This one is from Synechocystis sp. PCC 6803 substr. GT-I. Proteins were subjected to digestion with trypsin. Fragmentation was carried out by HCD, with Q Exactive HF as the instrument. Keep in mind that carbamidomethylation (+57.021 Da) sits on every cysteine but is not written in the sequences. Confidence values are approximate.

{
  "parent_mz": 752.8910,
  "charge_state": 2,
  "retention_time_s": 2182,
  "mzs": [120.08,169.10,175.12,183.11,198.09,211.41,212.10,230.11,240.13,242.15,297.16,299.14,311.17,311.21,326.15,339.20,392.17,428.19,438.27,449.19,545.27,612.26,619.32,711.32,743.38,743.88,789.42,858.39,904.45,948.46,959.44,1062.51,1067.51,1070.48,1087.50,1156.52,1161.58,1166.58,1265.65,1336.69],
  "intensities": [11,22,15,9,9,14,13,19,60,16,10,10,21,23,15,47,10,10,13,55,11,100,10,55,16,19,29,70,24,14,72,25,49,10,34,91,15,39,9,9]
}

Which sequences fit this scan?
PAAVVYDGISAAQSR (99%)

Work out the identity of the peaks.
169.10 -> b2 | 175.12 -> y1 | 212.10 -> int SAA-H2O | 230.11 -> int SAA | 240.13 -> b3 | 242.15 -> int AAV | 311.21 -> a4 | 339.20 -> b4 | 438.27 -> b5 | 619.32 -> y6 | 743.88 -> parent-H2O^2+ | 789.42 -> y8 | 904.45 -> y9 | 1067.51 -> y10 | 1166.58 -> y11 | 1265.65 -> y12 | 1336.69 -> y13